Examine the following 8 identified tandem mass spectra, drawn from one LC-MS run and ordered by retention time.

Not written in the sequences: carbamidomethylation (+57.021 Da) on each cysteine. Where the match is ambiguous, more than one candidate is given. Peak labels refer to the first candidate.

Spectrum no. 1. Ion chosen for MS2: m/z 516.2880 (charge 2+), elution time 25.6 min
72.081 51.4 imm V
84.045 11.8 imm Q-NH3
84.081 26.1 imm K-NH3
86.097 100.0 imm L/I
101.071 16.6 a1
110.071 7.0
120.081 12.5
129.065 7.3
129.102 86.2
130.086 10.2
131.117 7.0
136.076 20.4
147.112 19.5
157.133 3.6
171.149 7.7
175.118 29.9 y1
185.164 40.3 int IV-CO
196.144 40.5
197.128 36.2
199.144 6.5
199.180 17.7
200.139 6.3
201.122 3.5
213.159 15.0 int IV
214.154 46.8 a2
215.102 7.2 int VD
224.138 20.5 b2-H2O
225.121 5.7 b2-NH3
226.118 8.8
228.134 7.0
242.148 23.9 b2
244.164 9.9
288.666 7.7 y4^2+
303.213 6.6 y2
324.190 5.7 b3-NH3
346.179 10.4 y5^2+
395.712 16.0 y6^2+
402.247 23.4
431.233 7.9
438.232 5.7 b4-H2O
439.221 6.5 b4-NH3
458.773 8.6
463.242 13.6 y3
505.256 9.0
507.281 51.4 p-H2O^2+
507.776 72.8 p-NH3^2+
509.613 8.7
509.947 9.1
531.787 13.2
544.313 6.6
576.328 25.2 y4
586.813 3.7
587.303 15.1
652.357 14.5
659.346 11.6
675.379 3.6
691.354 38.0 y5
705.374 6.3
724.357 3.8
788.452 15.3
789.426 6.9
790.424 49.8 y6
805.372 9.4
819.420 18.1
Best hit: QIVDLCKR
Match confidence: 0.99
Lower-ranked matches: none
Elemental formula: C43H78N14O13S | Intensity explained: 58% | Order taken from the database: Q1-I2

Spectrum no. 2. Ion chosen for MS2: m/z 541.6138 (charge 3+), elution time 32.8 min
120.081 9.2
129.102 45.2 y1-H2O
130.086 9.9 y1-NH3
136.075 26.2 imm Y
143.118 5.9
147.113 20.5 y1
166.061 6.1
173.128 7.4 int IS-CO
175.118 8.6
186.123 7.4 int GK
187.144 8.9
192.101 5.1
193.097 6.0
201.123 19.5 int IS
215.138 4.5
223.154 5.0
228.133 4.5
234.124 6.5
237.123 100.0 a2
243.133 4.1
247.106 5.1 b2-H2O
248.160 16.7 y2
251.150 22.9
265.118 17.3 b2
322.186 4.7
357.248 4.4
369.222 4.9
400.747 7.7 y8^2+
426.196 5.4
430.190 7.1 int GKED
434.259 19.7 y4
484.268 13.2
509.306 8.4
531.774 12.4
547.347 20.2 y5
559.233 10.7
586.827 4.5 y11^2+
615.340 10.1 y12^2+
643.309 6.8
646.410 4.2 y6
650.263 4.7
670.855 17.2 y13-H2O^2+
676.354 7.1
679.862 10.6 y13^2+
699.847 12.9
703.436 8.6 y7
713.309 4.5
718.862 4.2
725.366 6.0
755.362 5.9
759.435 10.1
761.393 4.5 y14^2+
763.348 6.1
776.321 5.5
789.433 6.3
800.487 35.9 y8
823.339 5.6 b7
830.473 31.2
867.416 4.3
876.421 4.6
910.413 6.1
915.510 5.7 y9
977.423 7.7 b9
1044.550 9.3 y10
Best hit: TYEGKEDPGVISVTK
Match confidence: 0.99
Lower-ranked matches: none
Elemental formula: C71H115N17O26 | Intensity explained: 61% | Order taken from the database: S12-V13

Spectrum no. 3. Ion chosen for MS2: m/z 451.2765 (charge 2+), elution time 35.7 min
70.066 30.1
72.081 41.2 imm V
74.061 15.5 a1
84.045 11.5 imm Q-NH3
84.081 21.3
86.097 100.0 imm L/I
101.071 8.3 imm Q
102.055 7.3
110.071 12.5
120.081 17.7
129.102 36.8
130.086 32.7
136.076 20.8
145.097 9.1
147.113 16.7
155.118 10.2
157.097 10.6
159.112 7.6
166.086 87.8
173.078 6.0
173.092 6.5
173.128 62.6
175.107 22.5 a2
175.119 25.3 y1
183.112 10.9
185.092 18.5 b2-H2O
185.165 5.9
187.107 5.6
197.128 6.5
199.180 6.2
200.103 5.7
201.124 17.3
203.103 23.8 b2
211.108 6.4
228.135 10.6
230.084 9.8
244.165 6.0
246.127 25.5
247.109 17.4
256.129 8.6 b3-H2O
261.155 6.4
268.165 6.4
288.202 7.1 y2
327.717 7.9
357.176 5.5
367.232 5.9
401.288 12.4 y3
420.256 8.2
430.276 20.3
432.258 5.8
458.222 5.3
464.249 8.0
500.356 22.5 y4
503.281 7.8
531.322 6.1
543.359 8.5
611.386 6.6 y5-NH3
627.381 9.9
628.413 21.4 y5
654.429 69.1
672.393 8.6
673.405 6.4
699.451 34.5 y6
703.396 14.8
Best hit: TTAQVLLR
Match confidence: 0.99
Lower-ranked matches: none
Elemental formula: C39H72N12O12 | Intensity explained: 34% | Order taken from the database: none

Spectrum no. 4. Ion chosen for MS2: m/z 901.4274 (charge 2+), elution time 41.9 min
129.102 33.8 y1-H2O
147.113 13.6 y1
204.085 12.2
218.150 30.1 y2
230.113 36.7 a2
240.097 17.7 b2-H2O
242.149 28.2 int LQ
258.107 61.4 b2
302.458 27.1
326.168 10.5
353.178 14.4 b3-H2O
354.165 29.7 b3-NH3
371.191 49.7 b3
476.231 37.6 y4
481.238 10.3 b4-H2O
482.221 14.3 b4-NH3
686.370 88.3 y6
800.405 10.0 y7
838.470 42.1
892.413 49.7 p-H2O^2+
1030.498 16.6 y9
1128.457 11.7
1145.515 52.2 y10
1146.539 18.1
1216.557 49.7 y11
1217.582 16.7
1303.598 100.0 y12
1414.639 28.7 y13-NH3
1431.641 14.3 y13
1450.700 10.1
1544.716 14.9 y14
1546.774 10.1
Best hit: QELQSADETNPIEEAK
Match confidence: 0.99
Lower-ranked matches: none
Elemental formula: C74H120N20O32 | Intensity explained: 83% | Order taken from the database: Q1-E2, E8-T9, P11-I12

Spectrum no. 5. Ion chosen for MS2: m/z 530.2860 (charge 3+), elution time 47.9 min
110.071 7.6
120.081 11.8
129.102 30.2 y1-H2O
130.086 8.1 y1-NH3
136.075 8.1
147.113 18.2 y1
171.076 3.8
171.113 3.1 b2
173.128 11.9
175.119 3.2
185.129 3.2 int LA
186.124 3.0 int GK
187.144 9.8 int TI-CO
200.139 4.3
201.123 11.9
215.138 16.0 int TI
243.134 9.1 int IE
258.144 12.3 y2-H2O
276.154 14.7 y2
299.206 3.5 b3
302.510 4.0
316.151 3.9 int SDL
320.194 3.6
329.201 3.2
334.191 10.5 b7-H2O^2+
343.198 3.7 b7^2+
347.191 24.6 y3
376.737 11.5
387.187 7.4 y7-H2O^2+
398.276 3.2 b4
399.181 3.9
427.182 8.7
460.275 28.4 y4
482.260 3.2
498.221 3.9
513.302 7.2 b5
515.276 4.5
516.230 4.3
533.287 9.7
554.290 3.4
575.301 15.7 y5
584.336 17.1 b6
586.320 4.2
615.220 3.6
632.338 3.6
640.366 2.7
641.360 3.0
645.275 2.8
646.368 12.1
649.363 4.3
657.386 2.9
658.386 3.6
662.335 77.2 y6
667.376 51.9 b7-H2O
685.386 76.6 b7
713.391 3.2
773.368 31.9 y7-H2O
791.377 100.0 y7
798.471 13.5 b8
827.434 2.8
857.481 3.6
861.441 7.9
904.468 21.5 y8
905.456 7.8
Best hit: LGKVDATIESDLAEK
Match confidence: 0.99
Lower-ranked matches: none
Elemental formula: C68H117N17O26 | Intensity explained: 76% | Order taken from the database: L1-G2

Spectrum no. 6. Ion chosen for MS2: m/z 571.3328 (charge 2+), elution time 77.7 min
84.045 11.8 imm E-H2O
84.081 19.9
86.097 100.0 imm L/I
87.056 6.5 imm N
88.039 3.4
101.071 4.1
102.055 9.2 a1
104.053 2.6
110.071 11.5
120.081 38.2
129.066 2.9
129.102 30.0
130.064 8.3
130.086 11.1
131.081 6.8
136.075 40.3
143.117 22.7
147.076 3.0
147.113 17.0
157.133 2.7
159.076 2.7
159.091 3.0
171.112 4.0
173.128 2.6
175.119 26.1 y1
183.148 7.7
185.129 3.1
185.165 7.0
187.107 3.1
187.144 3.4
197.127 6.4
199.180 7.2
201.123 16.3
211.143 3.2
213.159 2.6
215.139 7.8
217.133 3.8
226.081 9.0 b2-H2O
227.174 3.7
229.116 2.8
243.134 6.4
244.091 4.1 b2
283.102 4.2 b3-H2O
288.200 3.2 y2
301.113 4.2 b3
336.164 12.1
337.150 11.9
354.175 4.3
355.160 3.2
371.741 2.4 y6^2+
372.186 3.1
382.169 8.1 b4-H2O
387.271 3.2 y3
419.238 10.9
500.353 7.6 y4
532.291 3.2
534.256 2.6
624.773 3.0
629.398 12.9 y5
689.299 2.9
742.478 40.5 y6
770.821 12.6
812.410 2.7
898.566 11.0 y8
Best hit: ENGVLEIVLR
Match confidence: 0.99
Lower-ranked matches: none
Elemental formula: C50H88N14O16 | Intensity explained: 40% | Order taken from the database: E1-N2

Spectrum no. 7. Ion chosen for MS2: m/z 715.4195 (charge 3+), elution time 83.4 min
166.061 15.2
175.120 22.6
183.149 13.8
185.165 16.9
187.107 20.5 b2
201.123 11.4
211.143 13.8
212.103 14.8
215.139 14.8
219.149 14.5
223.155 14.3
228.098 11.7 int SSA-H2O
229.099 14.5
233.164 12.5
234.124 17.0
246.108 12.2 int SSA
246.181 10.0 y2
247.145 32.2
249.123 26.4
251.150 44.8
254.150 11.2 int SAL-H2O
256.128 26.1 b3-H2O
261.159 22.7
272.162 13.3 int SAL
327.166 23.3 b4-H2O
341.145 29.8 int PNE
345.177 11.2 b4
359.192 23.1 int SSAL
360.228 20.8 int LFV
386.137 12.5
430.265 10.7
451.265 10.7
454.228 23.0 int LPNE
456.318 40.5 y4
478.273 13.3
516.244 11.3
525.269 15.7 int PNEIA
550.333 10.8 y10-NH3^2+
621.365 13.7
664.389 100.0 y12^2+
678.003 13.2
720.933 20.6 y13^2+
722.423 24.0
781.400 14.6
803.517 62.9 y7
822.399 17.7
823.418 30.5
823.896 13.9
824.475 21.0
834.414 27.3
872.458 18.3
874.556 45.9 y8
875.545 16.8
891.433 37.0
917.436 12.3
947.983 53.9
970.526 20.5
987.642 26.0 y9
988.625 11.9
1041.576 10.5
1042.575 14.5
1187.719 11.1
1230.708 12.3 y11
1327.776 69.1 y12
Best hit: VSSALFVLPNEIAPHLPLVK
Match confidence: 0.99
Lower-ranked matches: none
Elemental formula: C102H166N24O26 | Intensity explained: 46% | Order taken from the database: V1-S2, S3-A4, L5-V7, N10-E11, P14-L16, P17-L18, V19-K20

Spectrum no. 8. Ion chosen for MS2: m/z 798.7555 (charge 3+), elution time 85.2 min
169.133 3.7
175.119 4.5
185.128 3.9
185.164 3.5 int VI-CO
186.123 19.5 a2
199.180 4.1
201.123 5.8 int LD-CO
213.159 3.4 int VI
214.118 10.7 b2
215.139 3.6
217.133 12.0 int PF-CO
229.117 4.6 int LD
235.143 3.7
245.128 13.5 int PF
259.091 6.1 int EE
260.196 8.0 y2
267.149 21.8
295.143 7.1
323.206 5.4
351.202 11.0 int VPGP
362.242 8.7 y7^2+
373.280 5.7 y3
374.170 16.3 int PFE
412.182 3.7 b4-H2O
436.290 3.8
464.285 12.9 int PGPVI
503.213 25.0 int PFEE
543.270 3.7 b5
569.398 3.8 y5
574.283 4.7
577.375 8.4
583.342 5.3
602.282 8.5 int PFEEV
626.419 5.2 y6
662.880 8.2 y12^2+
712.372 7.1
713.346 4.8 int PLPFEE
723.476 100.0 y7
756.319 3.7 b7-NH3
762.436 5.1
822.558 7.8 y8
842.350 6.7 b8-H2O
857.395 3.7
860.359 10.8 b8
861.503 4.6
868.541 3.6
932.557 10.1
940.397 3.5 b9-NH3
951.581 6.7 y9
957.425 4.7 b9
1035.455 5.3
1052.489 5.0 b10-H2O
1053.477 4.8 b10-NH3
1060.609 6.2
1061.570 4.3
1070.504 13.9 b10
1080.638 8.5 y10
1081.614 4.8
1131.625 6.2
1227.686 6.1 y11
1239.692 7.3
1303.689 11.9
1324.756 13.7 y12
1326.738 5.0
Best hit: NVSELDDSPLPFEEVPGPVILK
Match confidence: 0.99
Lower-ranked matches: none
Elemental formula: C109H172N24O36 | Intensity explained: 71% | Order taken from the database: N1-V2, S3-L5, D6-S8, P18-V19, L21-K22

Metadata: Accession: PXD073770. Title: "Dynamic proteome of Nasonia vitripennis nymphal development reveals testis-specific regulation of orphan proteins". The sample was sourced from Nasonia vitripennis. Protein cleavage by trypsin. The spectra were recorded on Q Exactive HF.